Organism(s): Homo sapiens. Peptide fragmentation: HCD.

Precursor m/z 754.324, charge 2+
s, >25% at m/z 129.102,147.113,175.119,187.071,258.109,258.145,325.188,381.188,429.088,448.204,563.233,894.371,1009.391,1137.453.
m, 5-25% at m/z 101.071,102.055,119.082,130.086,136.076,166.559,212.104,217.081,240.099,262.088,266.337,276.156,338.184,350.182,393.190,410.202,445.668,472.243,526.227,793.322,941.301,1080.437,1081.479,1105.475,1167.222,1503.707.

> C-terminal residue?
That is lysine (K).

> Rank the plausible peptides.
EGALGADTTEDGDEK
Chance of being right: 99%
Lower-ranked matches: none

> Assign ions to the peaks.
ion	m/z
a1	102.055
y1-H2O	129.102
y1-NH3	130.086
y1	147.113
b2	187.071
internal DT	217.081
b3-H2O	240.099
b3	258.109
y2-H2O	258.145
y2	276.156
b5-H2O	410.202
y4	448.204
y5	563.233
y7	793.322
y8	894.371
y9	1009.391
y10	1080.437
y11	1137.453

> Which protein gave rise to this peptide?
Myoferlin (MYOF, Q9NZM1), residues 1095 to 1109.